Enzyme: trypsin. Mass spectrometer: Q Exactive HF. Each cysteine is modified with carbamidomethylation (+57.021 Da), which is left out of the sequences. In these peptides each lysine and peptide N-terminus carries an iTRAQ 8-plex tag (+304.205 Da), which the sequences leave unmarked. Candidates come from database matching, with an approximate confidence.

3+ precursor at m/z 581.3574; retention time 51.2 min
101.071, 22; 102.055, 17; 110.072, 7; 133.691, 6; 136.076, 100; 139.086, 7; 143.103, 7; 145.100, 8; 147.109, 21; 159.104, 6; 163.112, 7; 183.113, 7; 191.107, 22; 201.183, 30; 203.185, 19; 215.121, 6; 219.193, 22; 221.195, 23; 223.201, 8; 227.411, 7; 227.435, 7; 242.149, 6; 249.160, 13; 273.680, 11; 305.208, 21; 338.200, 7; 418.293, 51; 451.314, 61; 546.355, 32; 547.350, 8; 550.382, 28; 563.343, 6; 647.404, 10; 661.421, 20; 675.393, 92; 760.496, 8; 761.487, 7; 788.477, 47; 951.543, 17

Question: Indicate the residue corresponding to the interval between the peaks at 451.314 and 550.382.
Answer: A residue mass of 99.068, that of valine (V), matches the observed gap of 99.068.

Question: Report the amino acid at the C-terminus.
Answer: K, that is, lysine.

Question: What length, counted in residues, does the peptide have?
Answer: 9 residues in total.

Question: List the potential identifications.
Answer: LQELYLQVK (99%)

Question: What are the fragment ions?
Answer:
ion	m/z
y1 +K	451.314
y2 +V	550.382
b1 +L	418.293
b2 +Q	546.355
b3 +E	675.393
b4 +L	788.477
b5 +Y	951.543
y3-NH3	661.421
a3	647.404
int(LQ)	242.149
imm(Q)	101.071
imm(E)	102.055
imm(Y)	136.076
whole tag	305.208

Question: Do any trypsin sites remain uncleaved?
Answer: Missed sites: 0.

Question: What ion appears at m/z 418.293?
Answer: The identity of the m/z 418.293 peak is b1: the first residue (L), charge 1+.

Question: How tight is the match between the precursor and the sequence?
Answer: The calculated m/z is 581.3606, so the error is -5.5 ppm.